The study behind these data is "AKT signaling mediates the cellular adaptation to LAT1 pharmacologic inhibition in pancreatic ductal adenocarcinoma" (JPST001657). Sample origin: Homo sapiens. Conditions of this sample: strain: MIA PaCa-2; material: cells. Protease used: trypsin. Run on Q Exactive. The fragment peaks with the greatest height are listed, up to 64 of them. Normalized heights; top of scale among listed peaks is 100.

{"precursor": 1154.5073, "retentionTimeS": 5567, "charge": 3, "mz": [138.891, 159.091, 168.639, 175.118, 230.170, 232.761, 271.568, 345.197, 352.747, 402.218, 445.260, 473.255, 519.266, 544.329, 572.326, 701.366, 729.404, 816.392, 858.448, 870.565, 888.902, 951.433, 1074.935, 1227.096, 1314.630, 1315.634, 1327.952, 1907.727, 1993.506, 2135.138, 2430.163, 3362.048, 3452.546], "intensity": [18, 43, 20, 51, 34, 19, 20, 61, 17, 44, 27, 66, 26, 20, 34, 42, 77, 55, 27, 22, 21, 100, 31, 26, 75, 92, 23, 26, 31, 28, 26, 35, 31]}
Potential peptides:
- [TMT6plex]-DGAVEDEEGEGEDGEERDPETEEPLWASR (confidence 0.90)
Molecular formula: C139[13C]4H214N37[15N]O62
Monoisotopic mass: 3460.4865 Da
Precursor mass error: +3.9 ppm
Intensity explained: 61%
Taxon: Homo sapiens
Order not shown by the fragments: E7-D18, P19-E22, P24-L25, W26-S28
Annotation: immonium W 159.091 | y1 175.118 | cleaved tag 230.170 | b1 345.197 | b2 402.218 | a3 445.260 | b3 473.255 | y4 519.266 | a4 544.329 | b4 572.326 | b5 701.366 | y6 729.404 | b6 816.392 | y7 858.448 | y11 1314.630 | y11 isotope 1315.634